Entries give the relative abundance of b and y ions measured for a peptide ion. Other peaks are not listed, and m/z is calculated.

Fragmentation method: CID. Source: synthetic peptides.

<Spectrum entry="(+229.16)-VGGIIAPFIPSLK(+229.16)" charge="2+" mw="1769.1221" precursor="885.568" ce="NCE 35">
<masses>329.2386 376.2757 386.2601 443.2816 467.3022 489.3598 556.3656 576.3918 607.8892 664.4312 669.4497 673.4446 692.9419 721.4526 740.4868 786.5287 837.5396 933.5970 984.6080 1030.6498 1097.6920 1101.6869 1214.7710 1281.7769 1327.8551 1384.8766 1394.8608 1441.8979</masses>
<heights>30 899 50 140 10 539 290 30 280 20 440 809 420 20 929 120 70 80 120 999 370 270 200 420 20 20 410 100</heights>
<annotation>"b(1)" "y(1)" "b(2)" "b(3)" "y(6)^2+" "y(2)" "b(4)" "y(3)" "y(9)^2+" "y(10)^2+" "b(5)" "y(4)" "y(11)^2+" "y(12)^2+" "b(6)" "y(5)" "b(7)" "y(6)" "b(8)" "y(7)" "b(9)" "y(8)" "y(9)" "b(11)" "y(10)" "y(11)" "b(12)" "y(12)"</annotation>
</Spectrum>

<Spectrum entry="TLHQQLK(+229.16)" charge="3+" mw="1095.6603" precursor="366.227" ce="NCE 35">
<masses>188.6415 215.1390 240.6319 245.1835 304.6612 309.2128 352.1979 373.2421 376.2757 441.7716 480.2565 489.3598 498.3136 608.3151</masses>
<heights>20 50 20 50 130 20 430 10 999 280 40 220 120 130</heights>
<annotation>"y(1)^2+" "b(2)" "b(4)^2+" "y(2)^2+" "b(5)^2+" "y(3)^2+" "b(3)" "y(4)^2+" "y(1)" "y(5)^2+" "b(4)" "y(2)" "y(6)^2+" "b(5)"</annotation>
</Spectrum>

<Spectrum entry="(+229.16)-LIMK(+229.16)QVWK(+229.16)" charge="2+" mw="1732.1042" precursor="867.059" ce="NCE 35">
<masses>343.2543 376.2757 456.3383 472.8220 536.8513 562.3550 573.8736 586.3855 587.3788 639.3939 661.4235 679.4252 695.9359 789.4821 944.6367 1072.6953 1146.7400 1171.7637 1277.7804 1357.8430 1390.8645</masses>
<heights>333 500 333 166 250 749 166 250 166 250 416 166 583 999 416 666 416 666 583 333 416</heights>
<annotation>"b(1)" "y(1)" "b(2)" "b(4)^2+" "b(5)^2+" "y(2)" "y(5)^2+" "b(6)^2+" "b(3)" "y(6)^2+" "y(3)" "b(7)^2+" "y(7)^2+" "y(4)" "b(4)" "b(5)" "y(5)" "b(6)" "y(6)" "b(7)" "y(7)"</annotation>
</Spectrum>